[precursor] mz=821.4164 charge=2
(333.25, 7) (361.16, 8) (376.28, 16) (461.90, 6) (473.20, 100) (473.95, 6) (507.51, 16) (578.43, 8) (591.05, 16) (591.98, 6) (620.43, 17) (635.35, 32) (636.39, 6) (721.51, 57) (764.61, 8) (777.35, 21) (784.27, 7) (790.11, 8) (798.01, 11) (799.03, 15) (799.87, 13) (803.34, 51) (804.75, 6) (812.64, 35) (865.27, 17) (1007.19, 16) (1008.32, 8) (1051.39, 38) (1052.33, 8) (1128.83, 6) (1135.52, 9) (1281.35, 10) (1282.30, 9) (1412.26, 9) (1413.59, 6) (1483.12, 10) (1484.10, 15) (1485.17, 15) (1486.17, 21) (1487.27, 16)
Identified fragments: [(333.25, "a1"), (361.16, "b1"), (376.28, "y1"), (507.51, "y2"), (578.43, "y3"), (591.05, "b3 or y9^2"), (620.43, "a4"), (635.35, "y4"), (636.39, "y4 13C"), (777.35, "b5"), (812.64, "precursor-H2O^2"), (865.27, "y6"), (1007.19, "b7"), (1008.32, "b7 13C"), (1051.39, "y8"), (1052.33, "y8 13C"), (1135.52, "b9"), (1281.35, "y10"), (1282.30, "y10 13C")]
Candidate sequences:
1) [TMT6plex]-MTEGETEGAMK[TMT6plex] 0.99
Modifications: a TMT 6/10/11-plex tag on the N-terminus and a TMT 6/10/11-plex tag on K11; Formula: C62[13C]8H118N14[15N]2O24S2; Cleavages seen: 7 of 10

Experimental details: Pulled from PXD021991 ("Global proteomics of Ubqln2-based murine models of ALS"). Species listed for the study: Homo sapiens and Mus musculus. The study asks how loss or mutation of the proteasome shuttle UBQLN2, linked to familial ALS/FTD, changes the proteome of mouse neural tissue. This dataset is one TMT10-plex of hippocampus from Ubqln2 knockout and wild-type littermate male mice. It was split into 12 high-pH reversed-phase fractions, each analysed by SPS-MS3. Sample conditions: material: hippocampus; tmt channels: Ubqln2 knockout and wild type littermates mixed; method: TMT10-plex SPS-MS3, Orbitrap Fusion; fraction: 9. Proteins were subjected to digestion with trypsin. The fragments were produced by CID. The fragment scans are low resolution (about ±0.5 m/z).